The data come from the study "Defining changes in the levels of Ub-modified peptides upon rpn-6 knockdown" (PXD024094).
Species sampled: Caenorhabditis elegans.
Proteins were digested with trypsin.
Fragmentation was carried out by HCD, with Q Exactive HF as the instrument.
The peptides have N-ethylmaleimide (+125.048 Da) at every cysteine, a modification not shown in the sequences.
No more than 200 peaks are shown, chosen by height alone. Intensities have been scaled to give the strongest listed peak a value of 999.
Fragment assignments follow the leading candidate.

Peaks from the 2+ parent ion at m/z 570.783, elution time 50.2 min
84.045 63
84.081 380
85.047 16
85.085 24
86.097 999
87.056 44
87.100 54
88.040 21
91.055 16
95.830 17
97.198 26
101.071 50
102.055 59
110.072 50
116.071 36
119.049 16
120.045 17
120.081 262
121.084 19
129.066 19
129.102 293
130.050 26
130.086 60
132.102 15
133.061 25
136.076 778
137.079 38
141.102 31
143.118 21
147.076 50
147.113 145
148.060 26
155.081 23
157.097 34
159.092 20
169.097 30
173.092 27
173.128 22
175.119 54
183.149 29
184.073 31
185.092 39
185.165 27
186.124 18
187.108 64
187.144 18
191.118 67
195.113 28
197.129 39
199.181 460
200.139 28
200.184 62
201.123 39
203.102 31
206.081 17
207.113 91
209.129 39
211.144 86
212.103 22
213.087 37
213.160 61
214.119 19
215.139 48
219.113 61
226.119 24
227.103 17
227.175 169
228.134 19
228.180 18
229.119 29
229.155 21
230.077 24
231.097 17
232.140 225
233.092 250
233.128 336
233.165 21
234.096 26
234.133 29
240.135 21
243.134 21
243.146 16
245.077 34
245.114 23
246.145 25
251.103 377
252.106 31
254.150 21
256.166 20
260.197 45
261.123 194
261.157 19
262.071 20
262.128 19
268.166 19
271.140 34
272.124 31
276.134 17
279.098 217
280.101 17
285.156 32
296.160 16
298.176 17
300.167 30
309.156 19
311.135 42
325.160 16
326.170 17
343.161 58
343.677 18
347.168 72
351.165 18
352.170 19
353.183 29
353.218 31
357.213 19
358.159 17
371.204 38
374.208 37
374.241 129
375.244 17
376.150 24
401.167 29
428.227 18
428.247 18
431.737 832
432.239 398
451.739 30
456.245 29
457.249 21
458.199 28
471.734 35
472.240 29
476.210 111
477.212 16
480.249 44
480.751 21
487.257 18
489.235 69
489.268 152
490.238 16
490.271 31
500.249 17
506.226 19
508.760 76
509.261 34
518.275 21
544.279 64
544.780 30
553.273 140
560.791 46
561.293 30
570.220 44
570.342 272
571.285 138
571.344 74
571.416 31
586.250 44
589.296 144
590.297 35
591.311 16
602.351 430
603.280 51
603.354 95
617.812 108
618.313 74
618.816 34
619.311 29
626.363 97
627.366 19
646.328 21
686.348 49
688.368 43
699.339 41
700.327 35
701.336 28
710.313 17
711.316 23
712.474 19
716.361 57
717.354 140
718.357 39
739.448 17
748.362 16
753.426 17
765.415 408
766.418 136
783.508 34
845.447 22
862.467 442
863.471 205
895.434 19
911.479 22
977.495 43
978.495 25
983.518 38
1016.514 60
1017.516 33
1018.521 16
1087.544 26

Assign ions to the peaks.
  147.113 y1
  260.197 y2
  374.241 y3
  489.268 y4
  602.351 y5
  765.415 y6
  862.467 y7
  431.737 y7²⁺
  977.495 y8
  279.098 b2
  376.150 b3
  129.102 y1-H2O
  130.086 y1-NH3
  357.213 y3-NH3
  374.208 y6-H2O²⁺
  845.447 y7-NH3
  480.249 y8-H2O²⁺
  251.103 a2
  185.092 int(DP-CO)
  200.139 int(NL-CO)
  201.123 int(LD-CO)
  213.087 int(DP)
  228.134 int(NL)
  229.119 int(LD)
  230.077 int(DN)
  233.128 int(PY-CO)
  261.123 int(PY)
  343.161 int(LDN)
  456.245 int(LDNL)
  489.235 int(DPYL)
  506.226 int(YLDN)
  603.280 int(PYLDN)
  716.361 int(PYLDNL)
  84.081 imm. K-NH3
  86.097 imm. L/I
  87.056 imm. N
  88.040 imm. D
  136.076 imm. Y
  85.085 imm. K-NH3 M+1
  87.100 imm. L/I M+1
  137.079 imm. Y M+1
  234.133 int(PY-CO) M+1
  252.106 a2 M+1
  262.128 int(PY) M+1
  280.101 b2 M+1
  375.244 y3 M+1
  432.239 y7²⁺ M+1
  480.751 y8-H2O²⁺ M+1
  490.238 int(DPYL) M+1
  490.271 y4 M+1
  603.354 y5 M+1
  766.418 y6 M+1
  863.471 y7 M+1
  978.495 y8 M+1

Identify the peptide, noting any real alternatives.
- YDPYLDNLK [99%]